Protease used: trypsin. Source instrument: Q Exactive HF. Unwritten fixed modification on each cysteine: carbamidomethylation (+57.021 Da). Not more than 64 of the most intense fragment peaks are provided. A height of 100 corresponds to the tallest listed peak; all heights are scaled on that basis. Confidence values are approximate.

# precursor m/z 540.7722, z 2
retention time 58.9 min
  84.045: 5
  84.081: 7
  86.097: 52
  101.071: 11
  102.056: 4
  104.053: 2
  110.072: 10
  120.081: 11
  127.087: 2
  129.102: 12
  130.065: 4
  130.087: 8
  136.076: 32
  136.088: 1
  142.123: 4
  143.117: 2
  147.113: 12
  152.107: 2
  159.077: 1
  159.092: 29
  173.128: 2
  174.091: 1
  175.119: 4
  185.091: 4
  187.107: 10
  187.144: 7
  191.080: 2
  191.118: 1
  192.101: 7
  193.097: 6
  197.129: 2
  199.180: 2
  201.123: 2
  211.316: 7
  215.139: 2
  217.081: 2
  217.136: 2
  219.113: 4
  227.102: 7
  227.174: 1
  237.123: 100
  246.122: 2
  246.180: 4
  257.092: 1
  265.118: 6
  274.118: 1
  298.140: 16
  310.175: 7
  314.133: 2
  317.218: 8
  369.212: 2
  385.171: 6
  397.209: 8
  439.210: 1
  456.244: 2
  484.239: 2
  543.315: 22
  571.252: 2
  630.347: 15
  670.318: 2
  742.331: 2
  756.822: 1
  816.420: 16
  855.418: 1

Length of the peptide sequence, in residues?
Length: 9 residues.

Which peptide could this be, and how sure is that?
- TYWSPEAVK | confident

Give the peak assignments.
84.045: Imm-E-H2O | 84.081: Imm-K-NH3 | 102.056: Imm-E | 129.102: y1-H2O | 130.087: y1-NH3 | 136.076: Imm-Y | 147.113: y1 | 159.092: Imm-W | 185.091: internal-SP | 227.102: internal-PE | 237.123: a2 | 246.122: internal-WS-CO | 246.180: y2 | 265.118: b2 | 274.118: internal-WS | 298.140: internal-PEA | 314.133: internal-SPE | 317.218: y3 | 385.171: internal-SPEA | 397.209: internal-PEAV | 543.315: y5 | 630.347: y6 | 816.420: y7

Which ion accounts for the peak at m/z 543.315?
Ion y5 is the peak at m/z 543.315: the last 5 residues (PEAVK), charge 1+.

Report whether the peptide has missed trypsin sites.
Zero missed sites.

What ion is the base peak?
The ion a2 gives the peak at m/z 237.123; it corresponds to the first 2 residues (TY), charge 1+, minus CO.

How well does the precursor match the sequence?
A theoretical m/z of 540.7717 puts the error at +1.0 ppm.